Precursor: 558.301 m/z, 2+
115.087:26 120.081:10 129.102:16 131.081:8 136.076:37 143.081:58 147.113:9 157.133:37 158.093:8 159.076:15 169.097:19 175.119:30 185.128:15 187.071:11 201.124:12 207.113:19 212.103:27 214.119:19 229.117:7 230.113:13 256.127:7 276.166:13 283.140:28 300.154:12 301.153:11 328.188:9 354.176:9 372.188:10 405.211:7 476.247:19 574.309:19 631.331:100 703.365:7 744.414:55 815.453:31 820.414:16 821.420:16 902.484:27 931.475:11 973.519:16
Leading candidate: AAASALGGGWVR 99%
Modifications: none; Theoretical neutral mass: 1114.5883 Da; Explained intensity: 69%; Bond coverage: 7 of 11; Neutral mass: 1114.587 Da; Stretches of unproven order: G8-V11
Matched peaks: 115.087 = a2, 131.081 = int AS-CO, 143.081 = b2, 157.133 = int AL-CO, 158.093 = y1-NH3, 159.076 = int AS, 175.119 = y1, 185.128 = int AL, 212.103 = int AAS-H2O, 214.119 = b3, 230.113 = int AAS, 283.140 = b4-H2O, 301.153 = b4, 354.176 = b5-H2O, 372.188 = b5, 574.309 = y5, 631.331 = y6, 744.414 = y7, 815.453 = y8, 902.484 = y9, 973.519 = y10

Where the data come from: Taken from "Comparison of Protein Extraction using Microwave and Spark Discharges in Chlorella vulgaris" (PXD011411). Material from Chlorella vulgaris was analysed. Sample conditions: material: whole cells; treatment: spark discharge; extract: pellet; time: directly processed. Protein cleavage by trypsin. The mass spectrometer used was Q Exactive, with HCD as the fragmentation method.